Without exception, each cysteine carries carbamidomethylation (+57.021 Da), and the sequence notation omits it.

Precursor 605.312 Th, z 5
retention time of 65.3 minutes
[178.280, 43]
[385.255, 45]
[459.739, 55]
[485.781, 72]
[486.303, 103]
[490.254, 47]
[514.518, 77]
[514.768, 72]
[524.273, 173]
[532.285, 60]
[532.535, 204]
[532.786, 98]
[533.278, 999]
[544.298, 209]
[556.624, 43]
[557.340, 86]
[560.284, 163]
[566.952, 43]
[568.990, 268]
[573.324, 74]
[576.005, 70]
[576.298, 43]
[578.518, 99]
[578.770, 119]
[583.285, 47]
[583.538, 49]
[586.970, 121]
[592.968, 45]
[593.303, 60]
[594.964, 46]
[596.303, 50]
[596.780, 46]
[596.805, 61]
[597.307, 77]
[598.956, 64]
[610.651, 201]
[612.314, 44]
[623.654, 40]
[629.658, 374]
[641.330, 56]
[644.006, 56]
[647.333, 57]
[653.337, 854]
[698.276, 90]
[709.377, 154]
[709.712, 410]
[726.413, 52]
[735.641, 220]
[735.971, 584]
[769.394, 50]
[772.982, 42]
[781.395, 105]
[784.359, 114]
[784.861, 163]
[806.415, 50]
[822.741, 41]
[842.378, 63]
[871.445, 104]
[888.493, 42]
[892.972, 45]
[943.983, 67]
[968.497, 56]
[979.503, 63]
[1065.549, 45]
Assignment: SSSATLPRPPHHAPPGPAAGAPPPGCATLPR, fairly confident
PTMs: only the fixed ones; Calculated mass: 3021.5355 Da; Bond coverage: 10 of 30; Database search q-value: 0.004; Neutral mass: 3021.524 Da; Peptide ends: one end was not made by the enzyme
Fragment ions:
385.255 y3
486.303 y4
557.340 y5
871.445 y8
968.497 y9
1065.549 y10
533.278 y10^2+
597.307 y12^2+
586.970 b18^3+
610.651 b19^3+
943.983 b20^2+
629.658 b20^3+
979.503 b21^2+
653.337 b21^3+
769.394 b25^3+
822.741 b26^3+
524.273 y10-18^2+
560.284 y11-17^2+

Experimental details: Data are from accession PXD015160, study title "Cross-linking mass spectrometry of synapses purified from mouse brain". The sample comes from Mus musculus. The proteins underwent trypsin digestion. Instrument used: LTQ Orbitrap. Fragmentation used: CID.